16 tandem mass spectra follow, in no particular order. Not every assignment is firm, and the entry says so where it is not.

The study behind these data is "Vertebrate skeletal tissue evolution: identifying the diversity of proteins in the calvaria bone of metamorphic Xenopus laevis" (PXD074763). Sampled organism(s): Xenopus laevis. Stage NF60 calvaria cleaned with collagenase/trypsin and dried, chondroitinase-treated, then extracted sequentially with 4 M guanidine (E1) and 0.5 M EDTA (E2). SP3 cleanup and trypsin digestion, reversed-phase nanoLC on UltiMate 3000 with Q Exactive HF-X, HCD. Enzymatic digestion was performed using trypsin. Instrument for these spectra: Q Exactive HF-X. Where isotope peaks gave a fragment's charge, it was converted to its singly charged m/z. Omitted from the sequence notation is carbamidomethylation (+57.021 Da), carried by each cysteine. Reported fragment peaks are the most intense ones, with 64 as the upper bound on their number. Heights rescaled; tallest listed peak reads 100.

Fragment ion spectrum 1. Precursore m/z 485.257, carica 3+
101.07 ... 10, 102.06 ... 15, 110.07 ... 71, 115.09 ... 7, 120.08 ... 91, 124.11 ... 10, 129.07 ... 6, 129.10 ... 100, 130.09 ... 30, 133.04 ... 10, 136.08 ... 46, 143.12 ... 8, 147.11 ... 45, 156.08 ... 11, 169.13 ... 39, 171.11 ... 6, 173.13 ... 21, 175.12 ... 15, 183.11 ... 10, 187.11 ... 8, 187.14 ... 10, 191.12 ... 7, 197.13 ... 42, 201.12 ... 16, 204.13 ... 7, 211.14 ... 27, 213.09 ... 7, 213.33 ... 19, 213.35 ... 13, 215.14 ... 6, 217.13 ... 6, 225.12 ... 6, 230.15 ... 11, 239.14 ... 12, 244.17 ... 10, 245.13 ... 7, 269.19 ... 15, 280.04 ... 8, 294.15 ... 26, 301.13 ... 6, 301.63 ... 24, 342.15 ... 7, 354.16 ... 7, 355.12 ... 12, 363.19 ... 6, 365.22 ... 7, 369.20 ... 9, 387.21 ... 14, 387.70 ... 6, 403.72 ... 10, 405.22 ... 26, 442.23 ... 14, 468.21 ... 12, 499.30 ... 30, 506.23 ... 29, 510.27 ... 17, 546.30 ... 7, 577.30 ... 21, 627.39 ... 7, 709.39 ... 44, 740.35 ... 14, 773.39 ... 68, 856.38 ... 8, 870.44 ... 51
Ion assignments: -
Possible peptides: unassigned

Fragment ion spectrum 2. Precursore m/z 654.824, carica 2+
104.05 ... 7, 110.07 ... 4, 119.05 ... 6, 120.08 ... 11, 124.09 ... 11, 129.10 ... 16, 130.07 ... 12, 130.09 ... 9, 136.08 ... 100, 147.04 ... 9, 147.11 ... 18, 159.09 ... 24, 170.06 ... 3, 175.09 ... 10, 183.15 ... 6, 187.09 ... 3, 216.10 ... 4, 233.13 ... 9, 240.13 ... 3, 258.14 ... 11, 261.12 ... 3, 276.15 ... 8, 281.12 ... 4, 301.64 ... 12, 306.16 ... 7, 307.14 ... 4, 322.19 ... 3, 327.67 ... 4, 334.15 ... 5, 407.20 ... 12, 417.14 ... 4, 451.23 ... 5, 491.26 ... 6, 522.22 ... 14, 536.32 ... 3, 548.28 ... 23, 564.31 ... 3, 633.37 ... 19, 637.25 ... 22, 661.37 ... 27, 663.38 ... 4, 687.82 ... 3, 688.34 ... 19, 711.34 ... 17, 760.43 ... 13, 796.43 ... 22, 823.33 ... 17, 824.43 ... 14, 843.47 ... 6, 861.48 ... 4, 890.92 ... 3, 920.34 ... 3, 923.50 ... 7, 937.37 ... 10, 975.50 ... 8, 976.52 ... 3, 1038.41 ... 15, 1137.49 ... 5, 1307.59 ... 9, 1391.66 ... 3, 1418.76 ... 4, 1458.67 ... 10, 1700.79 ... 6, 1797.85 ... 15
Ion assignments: 147.11 [y1 +K] | 307.14 [y2 +C] | 688.34 [y6] | 334.15 [b2 +FW] | 129.10 [y1-H2O] | 130.09 [y1-NH3] | 306.16 [a2] | 120.08 [imm F] | 159.09 [imm W]
Possible peptides:
1) FWSSLPGNICK (prob. 0.75)

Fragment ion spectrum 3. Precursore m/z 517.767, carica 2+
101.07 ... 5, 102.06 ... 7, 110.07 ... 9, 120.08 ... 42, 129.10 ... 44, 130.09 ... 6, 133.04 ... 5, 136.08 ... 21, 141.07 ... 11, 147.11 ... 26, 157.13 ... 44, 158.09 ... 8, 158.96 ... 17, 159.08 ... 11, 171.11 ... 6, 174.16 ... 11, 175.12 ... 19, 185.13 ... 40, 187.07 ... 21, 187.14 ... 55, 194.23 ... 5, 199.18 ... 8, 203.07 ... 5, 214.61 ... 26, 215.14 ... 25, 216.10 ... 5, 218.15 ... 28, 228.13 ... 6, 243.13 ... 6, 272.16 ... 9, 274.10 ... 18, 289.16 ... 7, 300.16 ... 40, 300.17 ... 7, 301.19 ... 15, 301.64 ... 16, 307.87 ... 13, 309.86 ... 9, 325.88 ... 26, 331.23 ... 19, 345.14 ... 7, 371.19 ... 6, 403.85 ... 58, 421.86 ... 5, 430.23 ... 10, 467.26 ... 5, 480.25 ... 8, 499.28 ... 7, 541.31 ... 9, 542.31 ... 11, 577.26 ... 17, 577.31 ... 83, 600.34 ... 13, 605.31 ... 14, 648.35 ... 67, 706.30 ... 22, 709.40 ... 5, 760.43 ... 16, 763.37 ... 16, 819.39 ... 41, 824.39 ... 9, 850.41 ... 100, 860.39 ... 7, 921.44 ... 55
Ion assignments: 175.12 [y1 +R] | 480.25 [y4 +SAF] | 577.31 [y5 +P] | 289.16 [y5^2] | 648.35 [y6 +A] | 763.37 [y7 +D] | 850.41 [y8 +S] | 921.44 [y9 +A] | 185.13 [b2 +IA] | 272.16 [b3 +S] | 158.09 [y1-NH3] | 157.13 [a2] | 274.10 [int ASD] | 345.14 [int ASDA] | 120.08 [imm F]
Possible peptides:
1) IASDAPSAFR (prob. 0.98)

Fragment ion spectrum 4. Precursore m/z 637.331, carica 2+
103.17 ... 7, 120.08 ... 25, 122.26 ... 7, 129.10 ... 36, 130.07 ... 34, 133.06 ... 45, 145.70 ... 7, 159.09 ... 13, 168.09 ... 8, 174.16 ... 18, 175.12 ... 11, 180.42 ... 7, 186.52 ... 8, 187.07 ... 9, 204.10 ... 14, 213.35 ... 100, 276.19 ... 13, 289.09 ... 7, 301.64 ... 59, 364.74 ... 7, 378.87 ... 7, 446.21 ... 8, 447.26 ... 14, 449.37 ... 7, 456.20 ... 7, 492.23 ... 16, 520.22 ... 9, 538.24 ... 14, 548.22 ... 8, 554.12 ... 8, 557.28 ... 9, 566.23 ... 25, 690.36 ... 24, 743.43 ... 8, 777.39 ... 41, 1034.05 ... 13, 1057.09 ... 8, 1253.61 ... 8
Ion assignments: -
Possible peptides: no peptide assigned

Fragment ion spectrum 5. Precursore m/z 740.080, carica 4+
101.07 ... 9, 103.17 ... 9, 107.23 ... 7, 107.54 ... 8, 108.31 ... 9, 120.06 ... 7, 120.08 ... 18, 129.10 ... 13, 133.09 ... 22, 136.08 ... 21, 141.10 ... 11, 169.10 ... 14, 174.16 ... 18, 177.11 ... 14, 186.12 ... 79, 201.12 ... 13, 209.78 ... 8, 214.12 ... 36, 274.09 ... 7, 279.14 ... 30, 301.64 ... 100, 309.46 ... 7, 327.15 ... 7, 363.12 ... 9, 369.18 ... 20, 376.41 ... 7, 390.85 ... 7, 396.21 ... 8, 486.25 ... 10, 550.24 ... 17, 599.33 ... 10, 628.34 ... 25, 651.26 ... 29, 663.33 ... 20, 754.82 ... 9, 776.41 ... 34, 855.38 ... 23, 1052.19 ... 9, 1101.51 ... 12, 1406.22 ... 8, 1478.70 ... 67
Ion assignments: -
Possible peptides: no reliable match

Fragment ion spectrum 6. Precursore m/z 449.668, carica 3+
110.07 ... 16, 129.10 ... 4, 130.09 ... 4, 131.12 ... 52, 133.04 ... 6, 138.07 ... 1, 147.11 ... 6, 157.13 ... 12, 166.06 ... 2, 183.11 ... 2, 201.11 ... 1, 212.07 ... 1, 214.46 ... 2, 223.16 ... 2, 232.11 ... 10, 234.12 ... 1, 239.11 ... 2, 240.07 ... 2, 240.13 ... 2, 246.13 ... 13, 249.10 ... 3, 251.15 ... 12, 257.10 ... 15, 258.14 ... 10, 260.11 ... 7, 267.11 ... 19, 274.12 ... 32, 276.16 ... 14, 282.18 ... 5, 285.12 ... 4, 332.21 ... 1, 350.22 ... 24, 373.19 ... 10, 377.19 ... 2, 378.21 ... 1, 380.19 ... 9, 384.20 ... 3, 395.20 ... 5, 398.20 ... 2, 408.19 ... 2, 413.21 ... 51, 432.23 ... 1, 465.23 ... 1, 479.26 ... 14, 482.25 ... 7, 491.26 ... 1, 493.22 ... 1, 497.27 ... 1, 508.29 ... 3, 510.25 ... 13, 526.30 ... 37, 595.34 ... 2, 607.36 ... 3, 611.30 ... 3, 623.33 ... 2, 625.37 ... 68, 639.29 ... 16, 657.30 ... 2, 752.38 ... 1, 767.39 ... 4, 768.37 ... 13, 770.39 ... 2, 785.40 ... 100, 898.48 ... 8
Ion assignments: -
Possible peptides: not identified

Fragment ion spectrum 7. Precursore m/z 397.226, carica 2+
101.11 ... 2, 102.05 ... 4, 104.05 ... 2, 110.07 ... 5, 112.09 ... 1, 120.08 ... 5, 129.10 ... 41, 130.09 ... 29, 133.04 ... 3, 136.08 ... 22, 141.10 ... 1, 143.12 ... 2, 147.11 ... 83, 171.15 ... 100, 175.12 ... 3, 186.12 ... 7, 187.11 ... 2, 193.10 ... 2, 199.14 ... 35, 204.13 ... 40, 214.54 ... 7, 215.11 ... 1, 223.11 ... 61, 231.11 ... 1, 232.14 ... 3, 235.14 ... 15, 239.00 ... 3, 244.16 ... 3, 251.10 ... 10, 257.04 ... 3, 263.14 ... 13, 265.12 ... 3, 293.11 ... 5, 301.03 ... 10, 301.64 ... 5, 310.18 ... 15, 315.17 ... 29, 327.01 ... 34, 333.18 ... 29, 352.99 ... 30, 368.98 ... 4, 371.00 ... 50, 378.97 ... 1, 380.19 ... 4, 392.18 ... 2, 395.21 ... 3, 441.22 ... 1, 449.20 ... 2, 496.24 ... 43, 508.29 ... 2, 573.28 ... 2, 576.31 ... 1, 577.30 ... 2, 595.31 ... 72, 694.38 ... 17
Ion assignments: 147.11 [y1 +K] | 204.13 [y2 +G] | 333.18 [y3 +E] | 496.24 [y4 +Y] | 595.31 [y5 +V] | 694.38 [y6 +V] | 199.14 [b2 +VV] | 129.10 [y1-H2O] | 130.09 [y1-NH3] | 186.12 [y2-H2O] | 187.11 [y2-NH3] | 315.17 [y3-H2O] | 577.30 [y5-H2O] | 171.15 [a2] | 235.14 [int VY-CO] | 263.14 [int VY] | 265.12 [int YE-CO] | 293.11 [int YE] | 392.18 [int VYE] | 449.20 [int VYEG] | 101.11 [imm K] | 102.05 [imm E] | 136.08 [imm Y]
Possible peptides:
1) VVVYEGK (prob. 0.95)

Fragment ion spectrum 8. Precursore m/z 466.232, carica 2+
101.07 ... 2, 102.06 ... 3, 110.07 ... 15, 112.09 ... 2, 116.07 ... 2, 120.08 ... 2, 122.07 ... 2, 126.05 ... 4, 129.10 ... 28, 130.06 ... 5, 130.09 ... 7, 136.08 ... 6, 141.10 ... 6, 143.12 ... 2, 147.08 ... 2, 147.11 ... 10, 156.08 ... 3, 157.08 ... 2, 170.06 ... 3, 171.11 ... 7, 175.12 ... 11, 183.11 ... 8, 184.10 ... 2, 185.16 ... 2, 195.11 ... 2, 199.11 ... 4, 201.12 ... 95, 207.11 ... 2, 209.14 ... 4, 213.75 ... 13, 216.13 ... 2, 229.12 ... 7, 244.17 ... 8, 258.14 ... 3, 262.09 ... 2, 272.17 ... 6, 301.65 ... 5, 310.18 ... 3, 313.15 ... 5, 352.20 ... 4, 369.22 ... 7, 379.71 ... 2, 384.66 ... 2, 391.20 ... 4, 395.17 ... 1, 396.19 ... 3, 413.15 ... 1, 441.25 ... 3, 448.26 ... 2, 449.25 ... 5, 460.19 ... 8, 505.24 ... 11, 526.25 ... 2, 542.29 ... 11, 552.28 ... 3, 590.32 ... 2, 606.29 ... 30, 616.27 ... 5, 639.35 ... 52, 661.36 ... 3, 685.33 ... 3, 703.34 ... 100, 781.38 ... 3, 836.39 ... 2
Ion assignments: 147.11 [y1 +K] | 244.17 [y2 +P] | 391.20 [y3 +M(ox)] | 505.24 [y4 +N] | 606.29 [y5 +T] | 703.34 [y6 +P] | 229.12 [b2 +DL] | 129.10 [y1-H2O] | 130.09 [y1-NH3] | 441.25 [y4-CH4SO] | 542.29 [y5-CH4SO] | 639.35 [y6-CH4SO] | 685.33 [y6-H2O] | 201.12 [a2] | 171.11 [int PT-CO] | 199.11 [int PT] | 262.09 [int NM(ox)] | 313.15 [int PTN] | 460.19 [int PTNM(ox)]
Possible peptides:
1) DLPTNM(ox)PK (prob. 0.90)

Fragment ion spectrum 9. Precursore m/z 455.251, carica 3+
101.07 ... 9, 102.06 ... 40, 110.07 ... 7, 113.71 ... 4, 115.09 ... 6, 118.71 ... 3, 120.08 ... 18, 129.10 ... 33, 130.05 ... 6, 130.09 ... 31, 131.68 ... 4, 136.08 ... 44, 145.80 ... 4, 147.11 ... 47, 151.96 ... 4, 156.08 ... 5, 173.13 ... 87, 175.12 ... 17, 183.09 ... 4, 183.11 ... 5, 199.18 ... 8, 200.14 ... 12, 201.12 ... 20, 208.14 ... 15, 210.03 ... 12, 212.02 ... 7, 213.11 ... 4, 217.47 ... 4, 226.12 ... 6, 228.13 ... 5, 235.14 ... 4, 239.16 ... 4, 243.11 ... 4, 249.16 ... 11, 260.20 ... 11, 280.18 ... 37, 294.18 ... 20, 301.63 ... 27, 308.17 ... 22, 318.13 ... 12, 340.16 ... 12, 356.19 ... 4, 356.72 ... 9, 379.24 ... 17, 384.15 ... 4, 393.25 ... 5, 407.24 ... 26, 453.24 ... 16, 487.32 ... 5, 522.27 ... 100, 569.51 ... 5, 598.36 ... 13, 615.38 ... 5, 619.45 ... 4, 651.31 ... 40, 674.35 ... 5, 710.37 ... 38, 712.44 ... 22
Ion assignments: -
Possible peptides: no confident match

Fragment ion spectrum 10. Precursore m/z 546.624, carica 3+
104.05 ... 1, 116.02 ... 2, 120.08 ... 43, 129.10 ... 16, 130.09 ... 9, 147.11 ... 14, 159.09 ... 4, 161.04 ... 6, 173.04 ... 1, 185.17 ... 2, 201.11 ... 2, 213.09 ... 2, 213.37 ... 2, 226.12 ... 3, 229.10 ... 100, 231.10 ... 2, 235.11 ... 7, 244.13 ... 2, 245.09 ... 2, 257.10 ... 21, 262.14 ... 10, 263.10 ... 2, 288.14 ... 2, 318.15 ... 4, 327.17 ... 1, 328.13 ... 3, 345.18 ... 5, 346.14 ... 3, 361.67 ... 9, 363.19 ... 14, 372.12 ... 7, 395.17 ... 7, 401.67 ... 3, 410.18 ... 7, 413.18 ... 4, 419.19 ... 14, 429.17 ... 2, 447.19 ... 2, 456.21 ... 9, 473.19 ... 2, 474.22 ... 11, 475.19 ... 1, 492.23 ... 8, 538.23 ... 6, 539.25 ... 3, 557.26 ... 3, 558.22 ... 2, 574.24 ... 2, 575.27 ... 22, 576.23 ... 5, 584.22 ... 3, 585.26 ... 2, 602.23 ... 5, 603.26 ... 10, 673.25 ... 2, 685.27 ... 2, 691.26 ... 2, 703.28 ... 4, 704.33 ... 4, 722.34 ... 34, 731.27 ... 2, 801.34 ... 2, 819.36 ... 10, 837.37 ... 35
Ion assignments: -
Possible peptides: no reliable match

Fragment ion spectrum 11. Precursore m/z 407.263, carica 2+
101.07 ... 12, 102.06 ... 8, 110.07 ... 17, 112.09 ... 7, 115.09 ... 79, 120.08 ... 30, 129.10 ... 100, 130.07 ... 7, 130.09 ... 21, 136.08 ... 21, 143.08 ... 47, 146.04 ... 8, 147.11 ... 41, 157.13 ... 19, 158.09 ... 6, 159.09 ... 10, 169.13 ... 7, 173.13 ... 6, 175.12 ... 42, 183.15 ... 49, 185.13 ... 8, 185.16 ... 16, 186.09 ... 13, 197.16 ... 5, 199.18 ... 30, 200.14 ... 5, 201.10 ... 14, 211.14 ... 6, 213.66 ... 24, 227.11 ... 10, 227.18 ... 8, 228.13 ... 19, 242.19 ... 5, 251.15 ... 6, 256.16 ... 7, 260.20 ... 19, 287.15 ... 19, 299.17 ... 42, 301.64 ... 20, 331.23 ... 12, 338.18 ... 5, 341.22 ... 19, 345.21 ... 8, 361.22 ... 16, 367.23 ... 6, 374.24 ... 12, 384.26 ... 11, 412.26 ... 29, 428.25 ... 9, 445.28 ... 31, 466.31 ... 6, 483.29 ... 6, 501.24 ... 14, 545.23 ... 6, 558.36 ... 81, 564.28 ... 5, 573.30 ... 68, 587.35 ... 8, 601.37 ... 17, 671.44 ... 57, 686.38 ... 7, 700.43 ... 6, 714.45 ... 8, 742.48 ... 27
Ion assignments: 147.11 [y1 +K] | 260.20 [y2 +I] | 331.23 [y3 +A] | 445.28 [y4 +N] | 558.36 [y5 +L] | 671.44 [y6 +L] | 742.48 [y7 +A] | 143.08 [b2 +AA] | 256.16 [b3 +L] | 483.29 [b5 +LN] | 129.10 [y1-H2O] | 130.09 [y1-NH3] | 242.19 [y2-H2O] | 428.25 [y4-NH3] | 115.09 [a2] | 299.17 [int LNA] | 341.22 [int LLN] | 412.26 [int ALLN]
Possible peptides:
1) AALLNAIK (prob. 0.98)

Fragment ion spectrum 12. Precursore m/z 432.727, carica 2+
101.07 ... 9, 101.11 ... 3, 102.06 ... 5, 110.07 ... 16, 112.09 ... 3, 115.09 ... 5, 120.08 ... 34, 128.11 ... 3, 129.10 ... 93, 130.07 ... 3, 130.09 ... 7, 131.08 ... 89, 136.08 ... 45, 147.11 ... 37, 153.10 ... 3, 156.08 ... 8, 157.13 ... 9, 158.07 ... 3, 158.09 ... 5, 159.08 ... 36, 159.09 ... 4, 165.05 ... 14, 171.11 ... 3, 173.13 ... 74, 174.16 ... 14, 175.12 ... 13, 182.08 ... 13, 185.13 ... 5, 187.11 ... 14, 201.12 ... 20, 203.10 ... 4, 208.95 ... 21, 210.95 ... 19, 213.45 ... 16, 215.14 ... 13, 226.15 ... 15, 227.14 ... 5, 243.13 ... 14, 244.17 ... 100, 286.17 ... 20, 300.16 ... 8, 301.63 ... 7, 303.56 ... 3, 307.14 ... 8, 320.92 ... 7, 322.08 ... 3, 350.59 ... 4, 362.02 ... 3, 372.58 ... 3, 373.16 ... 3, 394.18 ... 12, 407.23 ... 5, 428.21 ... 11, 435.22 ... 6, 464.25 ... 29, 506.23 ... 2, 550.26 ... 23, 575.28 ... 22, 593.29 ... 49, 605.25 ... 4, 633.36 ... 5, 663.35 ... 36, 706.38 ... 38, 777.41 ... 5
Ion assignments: 147.11 [y1 +K] | 244.17 [y2 +P] | 407.23 [y3 +Y] | 464.25 [y4 +G] | 593.29 [y5 +E] | 706.38 [y6 +L] | 777.41 [y7 +A] | 159.08 [b2 +SA] | 129.10 [y1-H2O] | 130.09 [y1-NH3] | 226.15 [y2-H2O] | 227.14 [y2-NH3] | 575.28 [y5-H2O] | 131.08 [a2] | 157.13 [int AL-CO] | 185.13 [int AL] | 215.14 [int LE-CO] | 243.13 [int LE] | 300.16 [int LEG] | 101.11 [imm K] | 102.06 [imm E] | 136.08 [imm Y]
Possible peptides:
1) SALEGYPK (prob. 0.99)

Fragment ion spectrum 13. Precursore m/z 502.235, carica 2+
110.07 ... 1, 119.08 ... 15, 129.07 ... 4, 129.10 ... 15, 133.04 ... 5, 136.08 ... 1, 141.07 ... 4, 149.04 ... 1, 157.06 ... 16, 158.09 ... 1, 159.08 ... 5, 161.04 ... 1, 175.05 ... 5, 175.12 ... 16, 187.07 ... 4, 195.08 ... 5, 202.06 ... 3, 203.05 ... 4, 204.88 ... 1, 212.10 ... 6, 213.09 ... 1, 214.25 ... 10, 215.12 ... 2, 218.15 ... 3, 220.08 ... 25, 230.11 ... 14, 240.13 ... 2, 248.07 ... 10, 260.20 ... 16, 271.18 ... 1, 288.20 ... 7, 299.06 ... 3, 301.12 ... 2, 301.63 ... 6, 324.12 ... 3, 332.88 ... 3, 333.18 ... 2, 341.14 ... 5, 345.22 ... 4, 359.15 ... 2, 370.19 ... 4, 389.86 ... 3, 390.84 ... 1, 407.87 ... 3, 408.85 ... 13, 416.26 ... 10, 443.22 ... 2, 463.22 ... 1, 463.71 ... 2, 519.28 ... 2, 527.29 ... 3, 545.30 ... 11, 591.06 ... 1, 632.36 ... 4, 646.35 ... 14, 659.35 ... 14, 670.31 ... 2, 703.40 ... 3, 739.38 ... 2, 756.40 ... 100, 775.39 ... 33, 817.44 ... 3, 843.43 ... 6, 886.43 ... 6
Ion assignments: 175.12 [y1 +R] | 345.22 [y3 +AV] | 416.26 [y4 +A] | 545.30 [y5 +E] | 659.35 [y6 +N] | 756.40 [y7 +P] | 843.43 [y8 +S] | 248.07 [b2 +CS] | 158.09 [y1-NH3] | 527.29 [y5-H2O] | 739.38 [y7-NH3] | 370.19 [y7-NH3^2] | 133.04 [a1] | 220.08 [a2] | 212.10 [int PN] | 341.14 [int PNE]
Possible peptides:
1) CSPNEAAVR (prob. 0.99)

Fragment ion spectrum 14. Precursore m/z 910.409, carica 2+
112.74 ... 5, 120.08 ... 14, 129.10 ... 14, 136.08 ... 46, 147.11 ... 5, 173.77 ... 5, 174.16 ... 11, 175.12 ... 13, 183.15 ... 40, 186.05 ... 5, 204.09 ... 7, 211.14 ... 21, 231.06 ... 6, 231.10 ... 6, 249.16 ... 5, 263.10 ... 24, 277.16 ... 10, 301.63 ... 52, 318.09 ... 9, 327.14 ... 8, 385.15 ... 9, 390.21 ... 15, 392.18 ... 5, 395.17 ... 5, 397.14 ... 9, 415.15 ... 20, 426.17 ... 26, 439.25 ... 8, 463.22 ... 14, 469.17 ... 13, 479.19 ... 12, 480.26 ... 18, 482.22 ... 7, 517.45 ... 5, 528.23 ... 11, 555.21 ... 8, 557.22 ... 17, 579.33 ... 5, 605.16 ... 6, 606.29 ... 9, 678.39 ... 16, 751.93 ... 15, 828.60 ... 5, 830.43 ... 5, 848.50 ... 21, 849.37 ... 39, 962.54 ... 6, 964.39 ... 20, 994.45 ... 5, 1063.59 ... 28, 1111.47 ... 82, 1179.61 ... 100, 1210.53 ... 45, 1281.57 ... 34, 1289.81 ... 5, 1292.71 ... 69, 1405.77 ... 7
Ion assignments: -
Possible peptides: not identified

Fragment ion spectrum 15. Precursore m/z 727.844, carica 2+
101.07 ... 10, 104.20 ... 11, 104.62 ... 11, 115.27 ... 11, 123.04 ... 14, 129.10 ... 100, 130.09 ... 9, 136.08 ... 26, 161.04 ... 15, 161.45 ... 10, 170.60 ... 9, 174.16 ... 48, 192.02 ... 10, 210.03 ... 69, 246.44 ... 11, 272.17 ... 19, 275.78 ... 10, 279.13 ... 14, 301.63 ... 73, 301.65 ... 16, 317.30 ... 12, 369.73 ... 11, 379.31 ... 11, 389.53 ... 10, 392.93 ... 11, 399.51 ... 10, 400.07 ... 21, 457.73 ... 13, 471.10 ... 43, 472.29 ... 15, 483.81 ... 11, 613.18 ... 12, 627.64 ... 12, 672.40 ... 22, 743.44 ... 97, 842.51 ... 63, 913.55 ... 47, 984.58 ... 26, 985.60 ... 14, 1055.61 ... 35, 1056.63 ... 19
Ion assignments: -
Possible peptides: unidentified

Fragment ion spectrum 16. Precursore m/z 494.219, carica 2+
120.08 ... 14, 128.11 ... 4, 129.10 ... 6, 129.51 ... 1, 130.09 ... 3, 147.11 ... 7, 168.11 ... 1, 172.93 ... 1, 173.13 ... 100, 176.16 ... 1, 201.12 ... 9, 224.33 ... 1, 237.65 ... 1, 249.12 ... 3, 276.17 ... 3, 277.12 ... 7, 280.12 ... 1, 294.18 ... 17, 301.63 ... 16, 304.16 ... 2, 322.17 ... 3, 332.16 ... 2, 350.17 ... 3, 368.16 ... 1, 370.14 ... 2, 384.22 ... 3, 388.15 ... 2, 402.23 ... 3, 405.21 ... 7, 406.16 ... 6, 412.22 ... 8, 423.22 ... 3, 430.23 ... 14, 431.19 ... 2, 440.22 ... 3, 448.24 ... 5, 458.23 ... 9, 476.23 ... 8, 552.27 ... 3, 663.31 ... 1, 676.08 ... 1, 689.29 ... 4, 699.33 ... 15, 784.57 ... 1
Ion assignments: -
Possible peptides: unassigned